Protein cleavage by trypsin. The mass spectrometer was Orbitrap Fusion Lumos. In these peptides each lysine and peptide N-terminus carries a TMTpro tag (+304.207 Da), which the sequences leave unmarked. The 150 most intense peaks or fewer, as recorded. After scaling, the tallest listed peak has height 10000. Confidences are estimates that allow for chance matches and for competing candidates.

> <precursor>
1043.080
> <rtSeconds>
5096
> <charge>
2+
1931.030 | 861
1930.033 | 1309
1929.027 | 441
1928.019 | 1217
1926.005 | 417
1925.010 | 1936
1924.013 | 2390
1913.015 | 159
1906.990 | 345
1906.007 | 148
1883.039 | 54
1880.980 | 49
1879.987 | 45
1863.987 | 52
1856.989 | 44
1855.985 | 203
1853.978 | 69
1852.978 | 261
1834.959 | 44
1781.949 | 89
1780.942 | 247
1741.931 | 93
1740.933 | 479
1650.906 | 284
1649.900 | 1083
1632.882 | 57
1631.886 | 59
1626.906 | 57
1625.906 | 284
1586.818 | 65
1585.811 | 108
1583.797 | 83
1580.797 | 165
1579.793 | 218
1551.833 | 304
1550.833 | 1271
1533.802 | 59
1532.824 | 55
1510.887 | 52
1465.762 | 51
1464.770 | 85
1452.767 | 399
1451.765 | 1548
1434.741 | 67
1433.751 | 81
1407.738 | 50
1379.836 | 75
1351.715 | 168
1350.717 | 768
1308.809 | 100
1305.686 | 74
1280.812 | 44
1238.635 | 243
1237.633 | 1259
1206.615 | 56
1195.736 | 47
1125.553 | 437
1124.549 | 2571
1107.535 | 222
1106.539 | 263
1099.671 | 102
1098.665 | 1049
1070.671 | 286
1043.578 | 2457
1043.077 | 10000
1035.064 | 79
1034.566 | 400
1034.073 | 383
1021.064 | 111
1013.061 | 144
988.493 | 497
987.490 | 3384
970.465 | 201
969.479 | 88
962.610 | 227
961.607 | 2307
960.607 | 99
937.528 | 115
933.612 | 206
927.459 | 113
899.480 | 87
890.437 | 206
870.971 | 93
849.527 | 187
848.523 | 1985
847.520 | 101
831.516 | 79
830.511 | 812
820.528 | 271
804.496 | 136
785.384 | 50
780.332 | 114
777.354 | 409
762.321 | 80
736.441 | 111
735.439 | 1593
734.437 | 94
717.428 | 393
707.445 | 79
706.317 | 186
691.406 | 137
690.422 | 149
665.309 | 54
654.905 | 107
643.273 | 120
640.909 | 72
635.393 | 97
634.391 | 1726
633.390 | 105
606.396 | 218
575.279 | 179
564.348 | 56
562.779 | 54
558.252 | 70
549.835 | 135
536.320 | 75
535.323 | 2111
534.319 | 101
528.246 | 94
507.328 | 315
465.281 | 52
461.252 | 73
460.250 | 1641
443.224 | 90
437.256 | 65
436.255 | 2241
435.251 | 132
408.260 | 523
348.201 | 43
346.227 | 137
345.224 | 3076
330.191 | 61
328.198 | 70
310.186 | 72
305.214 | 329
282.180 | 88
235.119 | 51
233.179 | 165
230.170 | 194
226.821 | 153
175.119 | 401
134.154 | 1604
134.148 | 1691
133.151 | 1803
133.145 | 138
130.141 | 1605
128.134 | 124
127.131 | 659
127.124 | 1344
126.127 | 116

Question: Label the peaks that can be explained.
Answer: 126.127: reporter, 127.124: reporter, 127.131: reporter, 128.134: reporter, 130.141: reporter, 133.145: reporter, 133.151: reporter, 134.148: reporter, 134.154: reporter, 175.119: y1, 235.119: internal-HP, 282.180: internal-PIA, 305.214: whole tag, 328.198: y3-NH3, 345.224: y3, 346.227: y3 isotope, 348.201: internal-IHP, 408.260: a1, 436.255: b1, 437.256: b1 isotope, 443.224: y4-NH3, 460.250: y4, 461.252: y4 isotope, 465.281: internal-TLIH, 507.328: a2, 528.246: internal-PIAMD, 535.323: b2, 558.252: y5-NH3, 562.779: y10 2+, 575.279: y5, 606.396: a3, 634.391: b3, 635.393: b3 isotope, 643.273: internal-PIAMDD, 654.905: b9 2+, 690.422: b10 2+, 706.317: y6, 707.445: a4, 717.428: b4-H2O, 735.439: b4, 736.441: b4 isotope, 777.354: y7, 820.528: a5, 830.511: b5-H2O, 831.516: b5-H2O isotope, 848.523: b5, 849.527: b5 isotope, 870.971: b13 2+, 890.437: y8, 899.480: b14 2+, 933.612: a6, 961.607: b6, 962.610: b6 isotope, 969.479: y9-H2O, 970.465: y9-NH3, 987.490: y9, 988.493: y9 isotope, 1034.073: prec-H2O 2+, 1034.566: prec-H2O 2+ isotope, 1035.064: prec-H2O 2+ 2nd isotope, 1043.077: prec 2+, 1043.578: prec 2+ isotope, 1070.671: a7, 1098.665: b7, 1099.671: b7 isotope, 1106.539: y10-H2O, 1107.535: y10-H2O isotope, 1124.549: y10, 1125.553: y10 isotope, 1237.633: y11, 1238.635: y11 isotope, 1280.812: a9, 1308.809: b9, 1350.717: y12, 1351.715: y12 isotope, 1379.836: b10, 1433.751: y13-H2O, 1451.765: y13, 1452.767: y13 isotope, 1510.887: b11, 1532.824: y14-H2O, 1533.802: y14-NH3, 1550.833: y14, 1551.833: y14 isotope, 1625.906: b12, 1626.906: b12 isotope, 1631.886: y15-H2O, 1632.882: y15-H2O isotope, 1649.900: y15, 1650.906: y15 isotope, 1740.933: b13, 1741.931: b13 isotope

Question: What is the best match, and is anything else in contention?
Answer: MVVTLIHPIAMDDGLR (prob. 0.99)